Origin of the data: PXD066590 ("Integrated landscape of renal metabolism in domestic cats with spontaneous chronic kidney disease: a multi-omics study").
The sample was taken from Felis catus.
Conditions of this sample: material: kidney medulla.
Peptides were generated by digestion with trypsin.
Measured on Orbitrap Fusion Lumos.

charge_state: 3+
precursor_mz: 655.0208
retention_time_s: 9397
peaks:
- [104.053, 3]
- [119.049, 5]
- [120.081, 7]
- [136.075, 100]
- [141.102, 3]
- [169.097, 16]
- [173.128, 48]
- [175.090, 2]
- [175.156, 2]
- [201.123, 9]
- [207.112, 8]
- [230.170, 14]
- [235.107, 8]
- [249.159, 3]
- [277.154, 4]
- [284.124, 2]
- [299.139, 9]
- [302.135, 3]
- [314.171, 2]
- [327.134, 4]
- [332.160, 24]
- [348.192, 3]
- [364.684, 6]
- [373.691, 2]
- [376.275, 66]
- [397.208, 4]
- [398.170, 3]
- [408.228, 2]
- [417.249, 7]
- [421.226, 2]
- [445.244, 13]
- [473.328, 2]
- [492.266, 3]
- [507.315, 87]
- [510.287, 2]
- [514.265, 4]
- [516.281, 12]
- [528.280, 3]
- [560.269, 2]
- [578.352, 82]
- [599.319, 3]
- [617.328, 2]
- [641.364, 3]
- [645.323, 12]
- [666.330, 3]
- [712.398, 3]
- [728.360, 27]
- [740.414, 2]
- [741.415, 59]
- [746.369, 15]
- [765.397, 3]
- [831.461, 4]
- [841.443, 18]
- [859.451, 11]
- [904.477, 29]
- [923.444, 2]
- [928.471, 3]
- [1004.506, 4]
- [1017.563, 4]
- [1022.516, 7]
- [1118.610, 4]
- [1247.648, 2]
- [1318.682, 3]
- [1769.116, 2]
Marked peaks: 376.275 -> y1 +K[TMT6plex]; 507.315 -> y2 +M; 578.352 -> y3 +A; 741.415 -> y4 +Y; 904.477 -> y5 +Y; 1017.563 -> y6 +L; 1118.610 -> y7 +T; 1247.648 -> y8 +E; 1318.682 -> y9 +A; 201.123 -> b2 +SI; 514.265 -> b5-H2O; 928.471 -> b9-H2O; 173.128 -> a2; 141.102 -> int PA-CO; 169.097 -> int PA; 207.112 -> int AY-CO; 235.107 -> int AY; 249.159 -> int YL-CO; 277.154 -> int YL; 284.124 -> int AET-H2O; 299.139 -> int YY-CO; 302.135 -> int AET; 314.171 -> int LAE; 327.134 -> int YY; 332.160 -> int PAY; 348.192 -> int AYL; 398.170 -> int YYA; 445.244 -> int IPAY; 516.281 -> int PAYLA; 645.323 -> int PAYLAE; 104.053 -> M immonium; 136.075 -> Y immonium; 230.170 -> whole tag
First choice: SIPAYLAETLYYAMK[TMT6plex]
Estimated confidence: 99%
PTMs: a TMT 6/10/11-plex tag on K15
Formula: C90[13C]4H144N17[15N]O25S
Calculated mass: 1962.0375 Da
Precursor mass error: +1.5 ppm
Intensity explained: 80%
Bond coverage: 10 of 14
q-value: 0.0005
Neutral mass: 1962.041 Da
Order not fixed by the main ion series: S1-I2, P3-L6